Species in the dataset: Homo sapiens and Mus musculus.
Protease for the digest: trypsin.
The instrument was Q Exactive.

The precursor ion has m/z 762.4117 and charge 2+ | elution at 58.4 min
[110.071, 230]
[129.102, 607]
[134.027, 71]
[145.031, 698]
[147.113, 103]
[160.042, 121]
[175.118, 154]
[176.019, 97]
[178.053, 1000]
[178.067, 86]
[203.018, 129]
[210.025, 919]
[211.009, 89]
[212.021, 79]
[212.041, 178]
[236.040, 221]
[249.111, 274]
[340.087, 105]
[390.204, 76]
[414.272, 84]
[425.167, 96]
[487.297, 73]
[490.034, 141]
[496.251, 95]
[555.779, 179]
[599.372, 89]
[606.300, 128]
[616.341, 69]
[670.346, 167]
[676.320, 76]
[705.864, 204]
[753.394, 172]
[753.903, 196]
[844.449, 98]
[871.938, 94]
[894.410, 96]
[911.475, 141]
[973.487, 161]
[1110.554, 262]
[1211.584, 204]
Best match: IAKTHEDIEAQIR [very strong, 99%]
Mods: none
Chemical formula: C65H110N20O22
Error: -1.0 ppm
Marked peaks: y9 (1110.554) | imm. H (110.071) | y12²⁺ (705.864) | y10 (1211.584) | prec-NH3²⁺ (753.903) | y9²⁺ (555.779) | prec-H2O²⁺ (753.394) | y11²⁺ (670.346) | y8 (973.487) | y1 (175.118) | y10²⁺ (606.300) | y7 (844.449) | internal KTHE (496.251) | b4 (414.272) | y4 (487.297) | y5 (616.341)